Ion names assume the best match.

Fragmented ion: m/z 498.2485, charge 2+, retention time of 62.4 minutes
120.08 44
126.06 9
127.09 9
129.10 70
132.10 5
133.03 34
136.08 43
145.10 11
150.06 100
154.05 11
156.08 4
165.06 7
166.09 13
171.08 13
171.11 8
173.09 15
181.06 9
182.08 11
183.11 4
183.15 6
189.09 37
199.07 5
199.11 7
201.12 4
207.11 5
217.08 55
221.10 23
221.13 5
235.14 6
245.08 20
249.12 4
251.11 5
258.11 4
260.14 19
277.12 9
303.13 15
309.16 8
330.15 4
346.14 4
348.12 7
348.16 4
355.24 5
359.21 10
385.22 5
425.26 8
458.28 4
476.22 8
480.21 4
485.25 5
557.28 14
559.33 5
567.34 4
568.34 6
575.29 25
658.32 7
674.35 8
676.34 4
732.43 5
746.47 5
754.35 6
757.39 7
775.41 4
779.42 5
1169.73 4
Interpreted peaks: 150.06: y1, 189.09: a2, 199.07: b2-H2O, 217.08: b2, 221.10: y2, 348.12: b3, 359.21: internal MKV, 458.28: internal MKVV, 476.22: b4, 557.28: b5-H2O, 575.29: b5, 674.35: b6, 757.39: b7-H2O, 775.41: b7, 779.42: y7
Call: SEMKVVTAM [0.99]
Modifications: none | Error: -0.3 ppm | Matched intensity: 37% | Bonds covered: 7 of 8 | Taxon: Homo sapiens | Observed mass: 994.482 Da | Residues the ladder does not order: S1-E2

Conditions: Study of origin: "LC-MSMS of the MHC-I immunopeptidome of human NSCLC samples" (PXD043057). Origin (species): Homo sapiens. Sample details: material: lung tumor tissue; clinical group: non-small cell lung carcinoma; extract: MHC class I immunoprecipitation (W6/32), eluted peptides. Take into account that no protease digestion was applied to these peptides. Spectra from orbitrap.